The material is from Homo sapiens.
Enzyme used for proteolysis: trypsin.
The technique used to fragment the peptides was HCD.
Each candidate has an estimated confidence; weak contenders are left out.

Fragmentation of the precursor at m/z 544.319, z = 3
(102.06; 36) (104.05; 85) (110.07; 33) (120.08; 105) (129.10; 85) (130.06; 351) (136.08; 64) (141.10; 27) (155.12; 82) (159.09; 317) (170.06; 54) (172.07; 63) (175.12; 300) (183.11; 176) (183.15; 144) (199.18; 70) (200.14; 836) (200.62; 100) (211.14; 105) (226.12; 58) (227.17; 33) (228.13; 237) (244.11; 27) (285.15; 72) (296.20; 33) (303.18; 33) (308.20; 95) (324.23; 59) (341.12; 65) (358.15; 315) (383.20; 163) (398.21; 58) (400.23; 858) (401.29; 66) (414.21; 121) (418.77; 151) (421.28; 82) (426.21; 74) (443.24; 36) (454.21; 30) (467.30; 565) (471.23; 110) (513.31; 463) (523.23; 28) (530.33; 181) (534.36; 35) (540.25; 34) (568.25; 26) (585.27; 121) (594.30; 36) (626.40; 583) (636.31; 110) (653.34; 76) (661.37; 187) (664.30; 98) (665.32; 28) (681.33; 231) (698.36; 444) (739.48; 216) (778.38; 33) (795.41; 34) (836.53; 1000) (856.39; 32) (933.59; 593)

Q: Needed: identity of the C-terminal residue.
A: Arginine, symbol R.

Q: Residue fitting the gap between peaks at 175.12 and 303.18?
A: The gap is 128.06, which matches glutamine (Q), residue mass 128.06.

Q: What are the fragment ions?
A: {"175.12": "y1+ +R", "303.18": "y2+ +Q", "400.23": "y3+ +P", "200.62": "y3++", "513.31": "y4+ +L", "626.40": "y5+ +L", "739.48": "y6+ +L", "836.53": "y7+ +P", "418.77": "y7++", "933.59": "y8+ +P", "467.30": "y8++", "228.13": "b2+ +NL", "414.21": "b3+ +W", "471.23": "b4+ +G", "585.27": "b5+ +N", "698.36": "b6+ +L", "795.41": "b7+ +P", "383.20": "y3-NH3+", "454.21": "b4-NH3+", "568.25": "b5-NH3+", "681.33": "b6-NH3+", "778.38": "b7-NH3+", "200.14": "a2+", "443.24": "a4+", "172.07": "internal-GN", "183.15": "internal-LP-CO", "199.18": "internal-LL-CO", "211.14": "internal-LP", "226.12": "internal-PQ", "227.17": "internal-LL", "244.11": "internal-WG", "285.15": "internal-GNL", "308.20": "internal-LPP", "324.23": "internal-PLL", "358.15": "internal-WGN", "421.28": "internal-LPPL", "534.36": "internal-PPLLL", "159.09": "Imm-W"}

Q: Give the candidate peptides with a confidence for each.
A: NLWGNLPPLLLPQR, 99%

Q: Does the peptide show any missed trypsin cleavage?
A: No missed sites.